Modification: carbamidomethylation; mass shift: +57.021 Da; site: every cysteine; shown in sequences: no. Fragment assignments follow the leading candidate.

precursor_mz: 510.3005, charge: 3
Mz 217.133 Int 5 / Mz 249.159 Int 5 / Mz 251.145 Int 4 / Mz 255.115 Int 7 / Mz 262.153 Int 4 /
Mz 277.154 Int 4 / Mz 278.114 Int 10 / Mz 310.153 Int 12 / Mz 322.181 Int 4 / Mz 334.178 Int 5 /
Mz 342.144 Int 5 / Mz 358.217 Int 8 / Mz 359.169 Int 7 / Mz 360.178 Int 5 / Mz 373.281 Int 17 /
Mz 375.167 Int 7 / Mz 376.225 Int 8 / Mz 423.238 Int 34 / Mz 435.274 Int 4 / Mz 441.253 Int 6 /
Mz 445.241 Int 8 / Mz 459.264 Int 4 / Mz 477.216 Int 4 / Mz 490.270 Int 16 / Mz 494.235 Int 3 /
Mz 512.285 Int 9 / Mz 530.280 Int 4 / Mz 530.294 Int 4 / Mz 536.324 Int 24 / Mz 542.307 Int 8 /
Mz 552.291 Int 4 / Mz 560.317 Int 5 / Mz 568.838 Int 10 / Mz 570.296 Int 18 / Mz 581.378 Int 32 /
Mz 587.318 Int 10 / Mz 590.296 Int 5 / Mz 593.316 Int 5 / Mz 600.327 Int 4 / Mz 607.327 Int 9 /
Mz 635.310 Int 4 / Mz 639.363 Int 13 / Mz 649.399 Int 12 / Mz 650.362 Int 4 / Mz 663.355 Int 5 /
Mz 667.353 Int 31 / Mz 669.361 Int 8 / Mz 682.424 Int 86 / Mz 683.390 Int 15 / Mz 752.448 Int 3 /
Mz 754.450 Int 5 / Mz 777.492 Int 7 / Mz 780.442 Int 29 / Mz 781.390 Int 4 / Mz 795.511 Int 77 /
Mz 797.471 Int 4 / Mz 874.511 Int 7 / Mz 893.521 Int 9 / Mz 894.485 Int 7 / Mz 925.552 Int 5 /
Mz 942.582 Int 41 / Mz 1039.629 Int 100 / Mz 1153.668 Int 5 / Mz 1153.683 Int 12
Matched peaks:
373.281 → y3
581.378 → y5
682.424 → y6
795.511 → y7
942.582 → y8
1039.629 → y9
1153.668 → y10
376.225 → b3
490.270 → b4
587.318 → b5
777.492 → y7-18
925.552 → y8-17
650.362 → y11-17^2+
358.217 → b3-18
570.296 → b5-17
683.390 → b12-17^2+
249.159 → int(LY-28)
277.154 → int(LY)
278.114 → int(YN)
310.153 → int(TAH)
359.169 → int(NPF)
375.167 → int(YNP)
423.238 → int(ITAH)
435.274 → int(AHLI)
530.294 → int(PFITA)
667.353 → int(PFITAH)
Hits:
#1 VLYNPFITAHLIK, confident, 99%
PTMs: none; Matched intensity: 67%

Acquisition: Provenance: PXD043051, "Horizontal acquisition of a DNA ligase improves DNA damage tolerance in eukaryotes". The biological source of the sample is Adineta vaga. Conditions of this sample: material: whole animal soluble protein extract. The protein sample was treated with trypsin for digestion. Analysis was carried out on timsTOF Pro.